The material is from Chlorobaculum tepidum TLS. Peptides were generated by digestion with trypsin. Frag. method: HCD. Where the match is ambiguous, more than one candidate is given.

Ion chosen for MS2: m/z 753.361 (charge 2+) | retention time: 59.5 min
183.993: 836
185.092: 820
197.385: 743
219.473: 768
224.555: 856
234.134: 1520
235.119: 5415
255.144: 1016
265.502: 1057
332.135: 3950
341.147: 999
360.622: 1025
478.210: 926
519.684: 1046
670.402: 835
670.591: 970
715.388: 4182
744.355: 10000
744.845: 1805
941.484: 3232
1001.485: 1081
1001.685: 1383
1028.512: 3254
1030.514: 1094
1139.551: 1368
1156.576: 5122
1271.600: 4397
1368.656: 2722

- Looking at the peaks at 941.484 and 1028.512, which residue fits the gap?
  The spacing of 87.028 matches serine (S), whose residue mass is 87.032.

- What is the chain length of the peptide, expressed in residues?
  13 residues.

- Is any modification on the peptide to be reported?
  No, none.

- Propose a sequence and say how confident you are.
  HPDQSPEPAFQPR
Probability: 0.99
Other candidates: n/a

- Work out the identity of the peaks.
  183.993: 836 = ?
185.092: 820 = SP internal
197.385: 743 = ?
219.473: 768 = ?
224.555: 856 = ?
234.134: 1520 = ?
235.119: 5415 = b2
255.144: 1016 = y2-NH3
265.502: 1057 = ?
332.135: 3950 = b3-H2O
341.147: 999 = PDQ internal
360.622: 1025 = ?
478.210: 926 = ?
519.684: 1046 = ?
670.402: 835 = ?
670.591: 970 = ?
715.388: 4182 = y6
744.355: 10000 = p-H2O^2+
744.845: 1805 = p-NH3^2+
941.484: 3232 = y8
1001.485: 1081 = ?
1001.685: 1383 = ?
1028.512: 3254 = y9
1030.514: 1094 = ?
1139.551: 1368 = y10-NH3
1156.576: 5122 = y10
1271.600: 4397 = y11
1368.656: 2722 = y12

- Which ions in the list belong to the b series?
  b2.

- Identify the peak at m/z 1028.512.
  m/z 1028.512 is identified as y9, representing the last 9 residues (SPEPAFQPR), charge 1+.

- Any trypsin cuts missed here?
  No missed sites.

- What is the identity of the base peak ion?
  That's p-H2O^2+ at m/z 744.355, in other words the whole peptide after loss of water.